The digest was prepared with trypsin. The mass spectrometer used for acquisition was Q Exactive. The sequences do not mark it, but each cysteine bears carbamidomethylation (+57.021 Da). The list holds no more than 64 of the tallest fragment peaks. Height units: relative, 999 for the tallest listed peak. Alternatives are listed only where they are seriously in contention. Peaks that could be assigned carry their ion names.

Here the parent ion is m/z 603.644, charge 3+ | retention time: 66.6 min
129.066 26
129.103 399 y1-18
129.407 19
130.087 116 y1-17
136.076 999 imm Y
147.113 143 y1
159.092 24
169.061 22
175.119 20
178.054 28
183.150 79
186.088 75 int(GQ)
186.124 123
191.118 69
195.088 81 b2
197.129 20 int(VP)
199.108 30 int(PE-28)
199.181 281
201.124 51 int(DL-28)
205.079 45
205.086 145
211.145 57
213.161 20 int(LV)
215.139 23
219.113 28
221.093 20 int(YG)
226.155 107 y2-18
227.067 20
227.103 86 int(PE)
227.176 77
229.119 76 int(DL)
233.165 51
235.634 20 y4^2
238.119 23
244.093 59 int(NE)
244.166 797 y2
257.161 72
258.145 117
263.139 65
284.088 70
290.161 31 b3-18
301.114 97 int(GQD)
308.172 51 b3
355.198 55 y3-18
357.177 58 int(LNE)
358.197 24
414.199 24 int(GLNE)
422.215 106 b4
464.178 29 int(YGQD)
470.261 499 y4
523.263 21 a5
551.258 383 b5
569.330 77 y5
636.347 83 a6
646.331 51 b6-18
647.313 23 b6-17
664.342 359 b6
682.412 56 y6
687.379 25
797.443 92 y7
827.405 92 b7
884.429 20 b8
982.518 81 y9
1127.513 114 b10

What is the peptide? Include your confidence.
HGLNELYGQDLVPEPK
Confidence: very high

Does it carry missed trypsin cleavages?
None were missed.

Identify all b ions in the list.
b2, b3, b4, b5, b6, b7, b8 and b10.

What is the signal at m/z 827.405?
The identity of the m/z 827.405 peak is b7: the first 7 residues (HGLNELY), charge 1+.

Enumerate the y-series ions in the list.
y1, y2, y4, y5, y6, y7 and y9.